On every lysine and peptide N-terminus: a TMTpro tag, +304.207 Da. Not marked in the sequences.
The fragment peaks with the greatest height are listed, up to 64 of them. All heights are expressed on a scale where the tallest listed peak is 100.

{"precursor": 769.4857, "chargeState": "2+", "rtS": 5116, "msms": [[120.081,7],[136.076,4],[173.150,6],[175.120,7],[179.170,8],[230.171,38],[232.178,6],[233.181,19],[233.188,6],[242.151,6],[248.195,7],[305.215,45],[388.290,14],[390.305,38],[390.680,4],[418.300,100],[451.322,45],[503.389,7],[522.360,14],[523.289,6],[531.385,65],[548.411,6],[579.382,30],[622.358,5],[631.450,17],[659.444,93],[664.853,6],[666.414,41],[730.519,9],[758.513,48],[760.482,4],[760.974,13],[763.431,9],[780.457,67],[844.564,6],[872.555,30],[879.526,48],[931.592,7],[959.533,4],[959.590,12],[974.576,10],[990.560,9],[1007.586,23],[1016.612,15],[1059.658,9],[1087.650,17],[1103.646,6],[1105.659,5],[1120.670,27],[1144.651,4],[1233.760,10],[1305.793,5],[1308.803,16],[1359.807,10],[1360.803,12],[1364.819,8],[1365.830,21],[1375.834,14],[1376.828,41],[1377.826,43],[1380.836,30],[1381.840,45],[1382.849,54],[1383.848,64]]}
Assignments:
- y1 +K, 451.322
- y2 +A, 522.360
- y3 +G, 579.382
- y4 +S, 666.414
- y5 +N, 780.457
- y6 +V, 879.526
- y7 +Q, 1007.586
- y8 +L, 1120.670
- b1 +L, 418.300
- b2 +L, 531.385
- b3 +Q, 659.444
- b4 +V, 758.513
- b5 +N, 872.555
- b6 +S, 959.590
- b7 +G, 1016.612
- b8 +A, 1087.650
- y5-NH3, 763.431
- y7-NH3, 990.560
- y8-NH3, 1103.646
- a1, 390.305
- a2, 503.389
- a3, 631.450
- a4, 730.519
- a5, 844.564
- a6, 931.592
- a8, 1059.658
- parent-H2O^2, 760.482
- parent-NH3^2, 760.974
- internal-LQ, 242.151
- cleaved tag, 305.215
ID: LLQVNSGAK, probability 0.99
PTMs: only the fixed ones; Monoisotopic mass: 1536.9485 Da; Error: +5.4 ppm; Matched intensity: 61%; From protein: Echinoderm microtubule-associated protein-like 6 (Eml6, Q5SQM0); Species: Mus musculus; Residues the ladder does not order: none

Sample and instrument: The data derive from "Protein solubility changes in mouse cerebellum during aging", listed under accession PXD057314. Organism of origin: Mus musculus. The sample: run type: fraction series; material: cerebellum; fraction: 30. The protease used was trypsin. Mass spectrometer: Orbitrap Exploris 480. Fragmentation method: HCD.